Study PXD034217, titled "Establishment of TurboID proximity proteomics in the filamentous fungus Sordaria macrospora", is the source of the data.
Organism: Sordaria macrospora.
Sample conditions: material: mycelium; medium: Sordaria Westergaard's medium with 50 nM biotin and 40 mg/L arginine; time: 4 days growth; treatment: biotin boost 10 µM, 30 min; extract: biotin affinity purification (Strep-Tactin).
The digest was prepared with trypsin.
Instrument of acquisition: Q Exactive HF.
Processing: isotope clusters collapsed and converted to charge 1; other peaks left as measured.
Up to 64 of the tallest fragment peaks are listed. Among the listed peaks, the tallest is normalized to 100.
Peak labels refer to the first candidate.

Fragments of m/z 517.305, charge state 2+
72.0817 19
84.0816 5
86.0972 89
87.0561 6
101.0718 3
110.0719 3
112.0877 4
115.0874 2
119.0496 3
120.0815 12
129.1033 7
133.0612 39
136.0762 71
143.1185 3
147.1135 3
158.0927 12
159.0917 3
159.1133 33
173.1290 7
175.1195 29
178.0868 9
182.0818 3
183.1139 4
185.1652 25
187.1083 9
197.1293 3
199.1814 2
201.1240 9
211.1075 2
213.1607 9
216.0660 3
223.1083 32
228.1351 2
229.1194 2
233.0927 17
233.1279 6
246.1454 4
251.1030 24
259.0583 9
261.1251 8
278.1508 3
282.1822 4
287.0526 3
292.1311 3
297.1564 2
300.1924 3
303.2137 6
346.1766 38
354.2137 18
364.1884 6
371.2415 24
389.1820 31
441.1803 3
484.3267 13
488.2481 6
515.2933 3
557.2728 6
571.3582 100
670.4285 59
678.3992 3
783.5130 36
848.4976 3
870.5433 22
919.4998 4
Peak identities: 72.0817 (V immonium); 86.0972 (L/I immonium); 112.0877 (R-NH3 immonium); 136.0762 (Y immonium); 158.0927 (y1-NH3+); 159.1133 (int VS-CO); 173.1290 (int SL-CO); 175.1195 (y1+); 183.1139 (int SL-H2O); 185.1652 (int LV-CO); 187.1083 (int VS); 197.1293 (int PV); 201.1240 (int SL); 213.1607 (int LV); 223.1083 (a2+); 233.0927 (b2-H2O+); 251.1030 (b2+); 282.1822 (int SLV-H2O); 300.1924 (int SLV); 346.1766 (b3-H2O+); 354.2137 (y3-NH3+); 364.1884 (b3+); 371.2415 (y3+); 484.3267 (y4+); 571.3582 (y5+); 670.4285 (y6+); 783.5130 (y7+); 870.5433 (y8+)
Match: YSLVSLPVR
Estimated confidence: 0.99
Not ruled out: none
Molecular formula: C48H80N12O13
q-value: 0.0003
Source protein: V-type proton ATPase subunit C (SMACR_08457, A0A8S8ZI23)
Protein's organism: Sordaria macrospora
Measured neutral mass: 1032.595 Da
Order not fixed by the main ion series: P7-V8